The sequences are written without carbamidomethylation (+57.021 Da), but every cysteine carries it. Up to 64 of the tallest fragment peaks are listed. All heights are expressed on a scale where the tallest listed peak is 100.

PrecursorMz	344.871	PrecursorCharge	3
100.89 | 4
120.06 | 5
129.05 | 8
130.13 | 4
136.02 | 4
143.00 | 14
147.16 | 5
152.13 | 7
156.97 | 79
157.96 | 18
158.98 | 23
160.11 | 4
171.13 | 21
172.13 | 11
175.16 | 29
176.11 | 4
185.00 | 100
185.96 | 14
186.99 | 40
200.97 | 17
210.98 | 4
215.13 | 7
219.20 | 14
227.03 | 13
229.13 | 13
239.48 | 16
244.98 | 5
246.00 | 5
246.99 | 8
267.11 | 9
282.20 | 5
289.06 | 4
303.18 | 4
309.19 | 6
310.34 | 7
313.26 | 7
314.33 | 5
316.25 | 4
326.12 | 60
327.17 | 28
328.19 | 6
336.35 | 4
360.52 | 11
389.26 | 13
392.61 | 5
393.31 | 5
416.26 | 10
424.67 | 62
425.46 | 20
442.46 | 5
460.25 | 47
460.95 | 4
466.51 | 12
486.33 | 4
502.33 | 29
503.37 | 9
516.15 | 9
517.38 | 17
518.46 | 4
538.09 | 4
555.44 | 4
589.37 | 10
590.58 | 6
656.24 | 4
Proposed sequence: LAQLEFRR
P(correct): 0.98
Runners-up: none found
Calculated monoisotopic mass: 1031.5876 Da
Order taken from the database: L1-A2, Q3-E5, F6-R7
Identified fragments:
  120.06 imm(F)
  156.97 a2 or y1-H2O
  175.16 y1
  185.00 b2
  424.67 y6²⁺
  460.25 y7²⁺ or y3-H2O
  555.44 b5

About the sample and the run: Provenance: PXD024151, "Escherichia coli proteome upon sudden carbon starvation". The specimen is from Escherichia coli. The sample: material: cells. The protease here was trypsin. Instrument: LTQ Orbitrap Elite; fragmentation: CID. Fragment masses are of low resolution, good to about 0.5 m/z.